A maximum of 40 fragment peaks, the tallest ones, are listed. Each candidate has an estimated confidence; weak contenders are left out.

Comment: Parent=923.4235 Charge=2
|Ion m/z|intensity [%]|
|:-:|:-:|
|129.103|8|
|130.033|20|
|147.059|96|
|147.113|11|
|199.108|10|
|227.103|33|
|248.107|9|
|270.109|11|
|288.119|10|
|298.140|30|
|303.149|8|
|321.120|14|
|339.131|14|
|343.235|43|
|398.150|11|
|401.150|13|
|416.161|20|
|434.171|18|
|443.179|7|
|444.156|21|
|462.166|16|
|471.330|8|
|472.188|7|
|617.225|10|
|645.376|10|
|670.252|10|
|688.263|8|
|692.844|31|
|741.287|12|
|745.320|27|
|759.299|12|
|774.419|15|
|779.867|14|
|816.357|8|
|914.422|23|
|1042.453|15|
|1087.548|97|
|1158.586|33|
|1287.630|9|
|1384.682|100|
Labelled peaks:
y(1) +K: 147.113
y(11): 1287.630
y(12) +P: 1384.682
y(12)(2+): 692.844
y(13)(2+) +C(+71.04): 779.867
b(3) +SEA: 288.119
b(4) +C(+71.04): 462.166
y(1)-H2O: 129.103
b(3)-H2O: 270.109
b(4)-H2O: 444.156
a(4): 434.171
precursor-H2O(2+): 914.422
int(EAC(+71.04)P): 472.188
Best match: SEAC(+71.04)PAAHHHPTYEPK (confidence 35%)
Precursor neutral mass: 1844.832 Da

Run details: The sample was prepared from Homo sapiens. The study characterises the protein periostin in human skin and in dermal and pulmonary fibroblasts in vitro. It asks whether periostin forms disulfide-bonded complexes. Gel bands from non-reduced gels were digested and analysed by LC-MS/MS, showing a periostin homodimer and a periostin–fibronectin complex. Peptides were generated by digestion with trypsin. MS instrument: Orbitrap Eclipse | fragmentation: HCD.